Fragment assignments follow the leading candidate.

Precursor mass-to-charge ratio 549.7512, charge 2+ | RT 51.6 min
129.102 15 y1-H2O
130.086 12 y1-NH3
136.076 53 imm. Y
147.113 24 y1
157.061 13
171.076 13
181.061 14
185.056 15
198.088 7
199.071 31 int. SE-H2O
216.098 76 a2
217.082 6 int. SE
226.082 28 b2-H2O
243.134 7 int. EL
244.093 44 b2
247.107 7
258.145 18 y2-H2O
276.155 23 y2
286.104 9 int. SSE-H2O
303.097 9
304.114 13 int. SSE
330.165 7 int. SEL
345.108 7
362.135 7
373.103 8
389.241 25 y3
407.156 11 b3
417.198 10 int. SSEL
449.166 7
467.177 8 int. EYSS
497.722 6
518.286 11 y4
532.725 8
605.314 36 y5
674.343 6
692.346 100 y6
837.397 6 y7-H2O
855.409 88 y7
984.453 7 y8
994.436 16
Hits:
* NEYSSELEK | firm, 99%
Modified residues: none
Calculated mass: 1097.4877 Da
Backbone bonds with an ion: 8 of 8
From protein: Fibrinogen beta chain (FGB, P02675)
Protein's organism: Homo sapiens
Neutral mass: 1097.488 Da
Order not shown by the fragments: none

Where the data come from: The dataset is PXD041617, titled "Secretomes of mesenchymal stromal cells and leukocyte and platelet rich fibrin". Species sampled: Homo sapiens. Conditions of this sample: material: L-PRF conditioned medium; extract: conditioned medium, 3 kDa ultrafiltration. The proteins were cleaved with trypsin. Recorded with HCD fragmentation (instrument: LTQ Orbitrap Elite).